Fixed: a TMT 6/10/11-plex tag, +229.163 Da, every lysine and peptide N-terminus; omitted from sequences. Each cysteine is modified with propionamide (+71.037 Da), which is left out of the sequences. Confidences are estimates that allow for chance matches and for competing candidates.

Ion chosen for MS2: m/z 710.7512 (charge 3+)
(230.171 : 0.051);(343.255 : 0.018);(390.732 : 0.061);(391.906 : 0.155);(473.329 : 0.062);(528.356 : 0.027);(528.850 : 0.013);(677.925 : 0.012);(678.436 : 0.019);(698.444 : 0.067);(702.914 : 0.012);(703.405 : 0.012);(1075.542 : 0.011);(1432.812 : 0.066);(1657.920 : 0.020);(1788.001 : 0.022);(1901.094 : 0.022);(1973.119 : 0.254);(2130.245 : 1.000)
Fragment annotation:
- 473.329: y2+ +PK
- 698.444: y4+ +PQ
- 528.356: y5++ +K
- 1788.001: y11+
- 343.255: b1+ +L
- 1075.542: b7+
- 1432.812: b8+ +K
- 1657.920: b10+ +PQ
- 2130.245: precursor+
- 230.171: intact tag
Possible sequences:
  LGCCVVEKPQPK | 0.90
PTMs: only the fixed ones; Mass error: +0.4 ppm; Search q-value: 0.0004; Protein match: CDC42 small effector protein 1 (Cdc42se1, Q8BHL7); Position in protein: 8-19; Neutral mass: 2129.232 Da; Order taken from the database: G2-E7, P9-Q10, P11-K12

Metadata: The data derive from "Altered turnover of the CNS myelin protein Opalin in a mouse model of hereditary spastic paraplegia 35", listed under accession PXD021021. This sample is of Mus musculus origin. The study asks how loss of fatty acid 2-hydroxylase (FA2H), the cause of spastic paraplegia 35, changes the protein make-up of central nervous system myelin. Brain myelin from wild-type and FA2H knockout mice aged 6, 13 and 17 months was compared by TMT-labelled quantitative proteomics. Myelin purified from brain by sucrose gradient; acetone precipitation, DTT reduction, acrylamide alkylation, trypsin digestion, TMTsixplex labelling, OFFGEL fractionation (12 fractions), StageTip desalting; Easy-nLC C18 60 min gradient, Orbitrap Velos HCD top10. Recorded for this sample: material: brain myelin; mixed conditions: wild type and FA2H knockout at 6, 13 and 17 months. Peptides were produced with trypsin as the protease. Spectrometer: LTQ Orbitrap Velos. Processing: isotope clusters collapsed and converted to charge 1; other peaks left as measured.